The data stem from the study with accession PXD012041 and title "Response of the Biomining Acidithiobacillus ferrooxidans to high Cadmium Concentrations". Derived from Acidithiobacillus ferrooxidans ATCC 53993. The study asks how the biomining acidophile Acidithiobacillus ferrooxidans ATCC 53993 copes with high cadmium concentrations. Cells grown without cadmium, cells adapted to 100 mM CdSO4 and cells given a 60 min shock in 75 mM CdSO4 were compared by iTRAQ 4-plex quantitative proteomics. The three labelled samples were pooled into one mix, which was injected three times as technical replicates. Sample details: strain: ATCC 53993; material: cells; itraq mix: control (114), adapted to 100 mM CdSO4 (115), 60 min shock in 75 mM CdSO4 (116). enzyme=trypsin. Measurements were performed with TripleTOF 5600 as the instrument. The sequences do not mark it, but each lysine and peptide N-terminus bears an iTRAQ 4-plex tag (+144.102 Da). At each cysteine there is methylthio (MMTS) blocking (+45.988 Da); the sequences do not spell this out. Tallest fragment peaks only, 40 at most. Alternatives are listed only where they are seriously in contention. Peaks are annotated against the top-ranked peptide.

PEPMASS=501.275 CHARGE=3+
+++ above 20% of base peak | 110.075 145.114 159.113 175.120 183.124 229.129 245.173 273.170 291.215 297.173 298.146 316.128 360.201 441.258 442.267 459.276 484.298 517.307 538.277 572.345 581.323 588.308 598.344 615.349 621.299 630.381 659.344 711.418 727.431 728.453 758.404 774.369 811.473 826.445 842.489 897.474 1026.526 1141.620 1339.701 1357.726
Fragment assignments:
mz,ion
175.120,y1
245.173,a1
273.170,b1
360.201,b2
441.258,b3-H2O
459.276,b3
484.298,y4-NH3
588.308,b4
598.344,y5-NH3
659.344,b5
711.418,y6-NH3
728.453,y6
774.369,b6
826.445,y7-NH3
897.474,y8-NH3
1026.526,y9-NH3
Proposed sequence: QSVEADINGLRR
Reliability: firm, 99%
Also possible: nothing close
Formula: C59[13C]3H108N21[15N]O21
Calculated mass: 1500.8130 Da
Explained intensity: 52%
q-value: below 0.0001
Protein: Keratin, type I cytoskeletal 10 (KRT10, P13645)
Organism: Homo sapiens